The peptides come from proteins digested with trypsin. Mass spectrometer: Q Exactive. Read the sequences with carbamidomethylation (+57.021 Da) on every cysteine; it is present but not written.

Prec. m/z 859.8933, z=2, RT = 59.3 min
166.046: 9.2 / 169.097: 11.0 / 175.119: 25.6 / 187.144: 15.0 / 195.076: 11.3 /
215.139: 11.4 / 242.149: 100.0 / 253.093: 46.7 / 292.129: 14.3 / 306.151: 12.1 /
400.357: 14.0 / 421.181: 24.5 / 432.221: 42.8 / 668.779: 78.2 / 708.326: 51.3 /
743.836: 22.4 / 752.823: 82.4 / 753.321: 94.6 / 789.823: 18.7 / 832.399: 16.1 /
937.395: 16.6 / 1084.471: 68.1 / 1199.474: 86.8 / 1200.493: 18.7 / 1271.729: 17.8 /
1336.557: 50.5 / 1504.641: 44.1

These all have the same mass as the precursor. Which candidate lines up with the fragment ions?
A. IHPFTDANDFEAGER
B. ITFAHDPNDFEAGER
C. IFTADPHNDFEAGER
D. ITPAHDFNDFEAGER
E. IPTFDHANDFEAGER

Best fit: D
Matched b and y ions per candidate: 4 for A, 7 for B, 4 for C, 11 for D and 4 for E.

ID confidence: 0.99
Labelled peaks: 169.097 is int. PA; 175.119 is y1; 187.144 is a2; 215.139 is b2; 253.093 is int. HD; 421.181 is int. PAHD; 432.221 is y4; 668.779 is y11++; 708.326 is y6; 752.823 is y13++; 753.321 is y13++ isotope; 937.395 is y8; 1084.471 is y9; 1199.474 is y10; 1336.557 is y11; 1504.641 is y13